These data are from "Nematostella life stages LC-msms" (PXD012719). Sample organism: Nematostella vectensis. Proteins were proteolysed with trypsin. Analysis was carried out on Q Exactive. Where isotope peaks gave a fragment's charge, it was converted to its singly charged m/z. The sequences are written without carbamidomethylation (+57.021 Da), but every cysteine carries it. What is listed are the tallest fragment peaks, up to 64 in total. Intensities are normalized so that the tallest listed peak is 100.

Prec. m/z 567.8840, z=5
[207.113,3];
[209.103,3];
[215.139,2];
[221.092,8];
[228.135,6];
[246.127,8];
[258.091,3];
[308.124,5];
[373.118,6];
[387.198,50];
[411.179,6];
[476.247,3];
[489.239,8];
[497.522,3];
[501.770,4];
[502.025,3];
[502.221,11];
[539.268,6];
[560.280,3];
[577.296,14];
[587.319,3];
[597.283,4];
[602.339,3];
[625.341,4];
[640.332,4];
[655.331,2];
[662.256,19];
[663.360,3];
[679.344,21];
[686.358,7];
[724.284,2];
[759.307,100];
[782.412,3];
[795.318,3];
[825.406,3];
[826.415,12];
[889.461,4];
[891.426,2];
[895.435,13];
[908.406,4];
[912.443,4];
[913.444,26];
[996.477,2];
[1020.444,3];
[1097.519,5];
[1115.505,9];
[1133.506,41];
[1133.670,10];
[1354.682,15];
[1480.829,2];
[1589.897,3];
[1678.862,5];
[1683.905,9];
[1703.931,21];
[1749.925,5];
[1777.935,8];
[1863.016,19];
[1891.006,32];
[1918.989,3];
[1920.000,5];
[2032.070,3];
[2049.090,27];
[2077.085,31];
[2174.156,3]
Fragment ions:
  387.198 y3 +PDR
  502.221 y4 +D
  662.256 y5 +C
  759.307 y6 +P
  411.179 b3 +CLH
  597.283 b5 +SV
  782.412 b7 +GK
  625.341 b11^2+
  1678.862 b15
  1777.935 b16 +V
  889.461 b16^2+
  1891.006 b17 +L
  2077.085 b18 +W
  2174.156 b19 +P
  913.444 y15-18^2+
  246.127 a2
  1749.925 a16
  1863.016 a17
  2049.090 a18
  258.091 int PC
  373.118 int PCD
Candidate peptides:
  CLHSVGKPLKEGEKDVLWPCDPDR	fairly high, 90%
PTMs: only the fixed ones | Molecular formula: C123H195N35O38S2 | Cleavages seen: 11 of 23 | Protein match: phosphoenolpyruvate carboxykinase (GTP) (NEMVEDRAFT_v1g103590, A7S418) | Location: 189-212 | Taxon: Nematostella vectensis | Observed mass: 2834.384 Da